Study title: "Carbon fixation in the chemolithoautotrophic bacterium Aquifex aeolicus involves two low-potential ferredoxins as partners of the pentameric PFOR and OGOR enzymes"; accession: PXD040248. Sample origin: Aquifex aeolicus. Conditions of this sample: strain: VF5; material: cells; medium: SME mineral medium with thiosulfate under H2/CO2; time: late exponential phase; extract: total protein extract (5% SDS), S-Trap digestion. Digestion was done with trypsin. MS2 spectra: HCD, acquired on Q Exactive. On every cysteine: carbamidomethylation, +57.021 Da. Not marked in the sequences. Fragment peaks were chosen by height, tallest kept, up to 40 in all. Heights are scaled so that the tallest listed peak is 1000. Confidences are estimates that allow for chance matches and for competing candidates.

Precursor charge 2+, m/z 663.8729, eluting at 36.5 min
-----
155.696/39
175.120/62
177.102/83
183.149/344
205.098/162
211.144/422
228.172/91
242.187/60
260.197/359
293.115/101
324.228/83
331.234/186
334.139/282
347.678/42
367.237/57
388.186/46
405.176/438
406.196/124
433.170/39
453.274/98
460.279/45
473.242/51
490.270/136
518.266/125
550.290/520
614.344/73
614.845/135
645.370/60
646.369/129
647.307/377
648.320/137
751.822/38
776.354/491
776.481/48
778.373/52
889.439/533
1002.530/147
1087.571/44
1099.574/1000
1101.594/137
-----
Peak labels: 175.120 is y1 +R | 647.307 is y6 | 776.354 is y7 +E | 889.439 is y8 +I | 1002.530 is y9 +L | 1099.574 is y10 +P | 550.290 is y10^2+ | 614.344 is y11^2+ +K | 228.172 is b2 +VK | 211.144 is b2-NH3 | 776.481 is b8-H2O | 324.228 is PLI internal | 453.274 is PLIE internal
Best candidate: VKPLIEGGTQER
Match confidence: confident, 99%
Chemical formula: C57H99N17O19; Theoretical neutral mass: 1325.7303 Da; Share of listed intensity explained: 53%; Bonds covered: 7 of 11; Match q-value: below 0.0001; Organism: Aquifex aeolicus